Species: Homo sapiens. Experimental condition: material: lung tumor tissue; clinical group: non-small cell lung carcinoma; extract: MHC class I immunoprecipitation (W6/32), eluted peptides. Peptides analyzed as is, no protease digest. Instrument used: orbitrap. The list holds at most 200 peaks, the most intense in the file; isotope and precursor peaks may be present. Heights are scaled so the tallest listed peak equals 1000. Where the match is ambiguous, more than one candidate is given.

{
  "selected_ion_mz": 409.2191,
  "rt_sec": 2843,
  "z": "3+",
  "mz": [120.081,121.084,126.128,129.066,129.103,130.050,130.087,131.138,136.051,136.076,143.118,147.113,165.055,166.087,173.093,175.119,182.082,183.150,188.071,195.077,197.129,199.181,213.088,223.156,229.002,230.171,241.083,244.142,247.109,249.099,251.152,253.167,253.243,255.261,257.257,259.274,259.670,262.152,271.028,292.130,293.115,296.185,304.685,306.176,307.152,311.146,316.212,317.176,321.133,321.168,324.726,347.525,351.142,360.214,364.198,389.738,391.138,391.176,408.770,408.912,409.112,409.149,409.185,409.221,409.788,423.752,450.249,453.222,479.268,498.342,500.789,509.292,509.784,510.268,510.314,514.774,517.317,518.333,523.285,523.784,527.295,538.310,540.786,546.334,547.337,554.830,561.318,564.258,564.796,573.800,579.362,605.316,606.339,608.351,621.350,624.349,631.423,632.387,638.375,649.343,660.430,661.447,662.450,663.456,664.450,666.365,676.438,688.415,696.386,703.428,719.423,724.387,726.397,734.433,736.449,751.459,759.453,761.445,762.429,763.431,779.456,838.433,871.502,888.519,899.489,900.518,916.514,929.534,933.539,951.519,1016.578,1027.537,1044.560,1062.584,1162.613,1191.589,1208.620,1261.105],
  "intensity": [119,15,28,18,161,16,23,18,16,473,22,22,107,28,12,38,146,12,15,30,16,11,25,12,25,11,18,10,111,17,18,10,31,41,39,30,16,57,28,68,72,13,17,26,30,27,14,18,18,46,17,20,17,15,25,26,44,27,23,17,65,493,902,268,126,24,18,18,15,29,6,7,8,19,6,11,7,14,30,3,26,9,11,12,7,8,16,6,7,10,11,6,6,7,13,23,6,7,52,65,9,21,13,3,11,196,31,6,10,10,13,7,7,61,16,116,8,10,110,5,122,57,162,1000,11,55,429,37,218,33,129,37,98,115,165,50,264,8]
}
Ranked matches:
- (pyro)-QEIRRLHQY - 99%
Formula: C54H84N18O15 | Calculated mass: 1224.6364 Da | Cleavages seen: 6 of 8 | Protein's organism: Homo sapiens | Neutral mass: 1224.635 Da | Order not fixed by the main ion series: Q1-E2, I3-R4
Matched peaks: [(136.076, "imm. Y"), (182.082, "y1"), (213.088, "a2"), (241.083, "b2"), (292.130, "y2-H2O"), (293.115, "y2-NH3"), (409.221, "parent+++"), (450.249, "b7-NH3++"), (510.268, "b4"), (638.375, "a5"), (649.343, "b5-NH3"), (666.365, "b5"), (751.459, "a6"), (761.445, "b6-H2O"), (762.429, "b6-NH3"), (763.431, "b6-NH3 13C"), (779.456, "b6"), (888.519, "a7"), (899.489, "b7-NH3"), (916.514, "b7"), (1027.537, "b8-NH3")]